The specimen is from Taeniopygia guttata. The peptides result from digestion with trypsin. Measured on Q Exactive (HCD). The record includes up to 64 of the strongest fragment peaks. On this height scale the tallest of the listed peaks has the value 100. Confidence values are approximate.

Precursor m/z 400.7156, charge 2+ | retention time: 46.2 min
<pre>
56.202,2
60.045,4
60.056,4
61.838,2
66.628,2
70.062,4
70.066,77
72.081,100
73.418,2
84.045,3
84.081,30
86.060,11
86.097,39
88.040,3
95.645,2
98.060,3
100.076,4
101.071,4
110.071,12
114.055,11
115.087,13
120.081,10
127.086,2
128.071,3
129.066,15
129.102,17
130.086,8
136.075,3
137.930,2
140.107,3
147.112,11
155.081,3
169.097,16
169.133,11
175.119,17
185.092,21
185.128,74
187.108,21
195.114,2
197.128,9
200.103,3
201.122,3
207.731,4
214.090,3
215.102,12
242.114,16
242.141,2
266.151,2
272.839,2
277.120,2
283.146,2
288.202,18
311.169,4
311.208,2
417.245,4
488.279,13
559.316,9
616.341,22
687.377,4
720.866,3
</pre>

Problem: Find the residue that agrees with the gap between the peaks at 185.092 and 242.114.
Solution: With a residue mass of 57.021, glycine (G) matches the gap of 57.022.

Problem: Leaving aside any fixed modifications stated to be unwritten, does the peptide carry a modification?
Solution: Yes. Present: acetylation on the N-terminus.

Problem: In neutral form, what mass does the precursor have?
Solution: 799.417 Da, obtained as 2 × (m/z − 1.00728).

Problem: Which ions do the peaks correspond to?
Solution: 175.119 -> y1+; 288.202 -> y2+; 417.245 -> y3+; 488.279 -> y4+; 559.316 -> y5+; 616.341 -> y6+; 687.377 -> y7+; 114.055 -> b1+; 185.092 -> b2+; 242.114 -> b3+; 86.060 -> a1+; 200.103 -> internal-AGA; 84.045 -> imm. E-H2O; 86.097 -> imm. L/I

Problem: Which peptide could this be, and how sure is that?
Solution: [Acetyl]-AAGAAELR 99%

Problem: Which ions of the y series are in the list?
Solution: y1, y2, y3, y4, y5, y6 and y7.

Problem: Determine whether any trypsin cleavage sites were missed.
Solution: None.